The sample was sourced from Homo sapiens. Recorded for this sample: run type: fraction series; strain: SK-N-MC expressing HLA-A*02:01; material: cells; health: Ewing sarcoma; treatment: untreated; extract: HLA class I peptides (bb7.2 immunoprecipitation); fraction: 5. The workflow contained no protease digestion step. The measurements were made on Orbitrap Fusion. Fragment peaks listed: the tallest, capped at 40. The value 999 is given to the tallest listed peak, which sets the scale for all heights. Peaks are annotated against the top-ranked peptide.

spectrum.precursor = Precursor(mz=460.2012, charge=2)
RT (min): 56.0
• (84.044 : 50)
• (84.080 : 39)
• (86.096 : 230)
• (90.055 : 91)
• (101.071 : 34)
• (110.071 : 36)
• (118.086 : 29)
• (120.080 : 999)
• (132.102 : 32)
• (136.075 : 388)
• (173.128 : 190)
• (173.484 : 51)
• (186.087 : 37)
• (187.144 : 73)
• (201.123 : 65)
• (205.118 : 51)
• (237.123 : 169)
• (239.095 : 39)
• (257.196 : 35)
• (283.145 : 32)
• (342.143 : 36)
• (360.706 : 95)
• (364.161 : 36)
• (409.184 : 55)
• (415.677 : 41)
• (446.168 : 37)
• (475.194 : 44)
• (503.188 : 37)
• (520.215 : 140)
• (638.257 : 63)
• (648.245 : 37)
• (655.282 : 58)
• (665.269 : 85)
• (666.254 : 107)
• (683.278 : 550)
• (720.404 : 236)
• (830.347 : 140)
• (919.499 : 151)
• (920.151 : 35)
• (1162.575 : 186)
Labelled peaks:
ion	m/z
immonium Q-NH3	84.044
y1	90.055
immonium Q	101.071
immonium F	120.080
immonium Y	136.075
int. GQ	186.087
y2	237.123
b6-NH3	503.188
b6	520.215
a7	655.282
b7-H2O	665.269
b7-NH3	666.254
b7	683.278
b8	830.347
Top hit: YGGGGQYFA - very likely, 90%
Mods: none
Formula: C43H54N10O13
Precursor error: +0.7 ppm
Explained intensity: 60%
Bonds covered: 3 of 8
Stretches of unproven order: Y1-Q6